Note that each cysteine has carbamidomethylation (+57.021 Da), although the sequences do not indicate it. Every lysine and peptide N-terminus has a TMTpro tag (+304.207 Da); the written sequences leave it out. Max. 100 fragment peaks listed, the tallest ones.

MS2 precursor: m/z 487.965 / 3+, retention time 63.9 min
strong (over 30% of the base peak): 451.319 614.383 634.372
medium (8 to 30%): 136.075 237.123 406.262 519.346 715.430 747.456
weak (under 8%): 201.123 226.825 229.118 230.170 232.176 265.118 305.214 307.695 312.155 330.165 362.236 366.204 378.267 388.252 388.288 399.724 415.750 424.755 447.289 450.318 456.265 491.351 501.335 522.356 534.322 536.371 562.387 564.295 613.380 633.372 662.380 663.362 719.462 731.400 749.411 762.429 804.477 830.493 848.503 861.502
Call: TIDITYK - high, 99%
Modifications: only the fixed ones
Elemental formula: C55[13C]14H114N10[15N]4O19
Matched intensity: 85%
Bond coverage: 6 of 6
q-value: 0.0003
Organism: Bdellovibrio bacteriovorus
Precursor neutral mass: 1460.873 Da
Order not shown by the fragments: none
Explained peaks: 136.075 is imm Y, 201.123 is internal-ID-CO, 229.118 is internal-ID, 237.123 is internal-TY-CO, 265.118 is internal-TY, 305.214 is cleaved tag, 307.695 is y2 2+, 312.155 is internal-DIT-H2O, 330.165 is internal-DIT, 378.267 is a1, 406.262 is b1, 451.319 is y1, 491.351 is a2, 501.335 is b2-H2O, 519.346 is b2, 614.383 is y2, 634.372 is b3, 715.430 is y3, 719.462 is a4, 747.456 is b4, 830.493 is b5-H2O, 848.503 is b5

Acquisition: Species sampled: Bdellovibrio bacteriovorus HD100. Recorded for this sample: strain: HD100 and K-12 MG1655; material: cell pellet; genotype: wild type; medium: Ca/HEPES buffer. Digestion enzyme: trypsin. Source instrument: Orbitrap Fusion Lumos.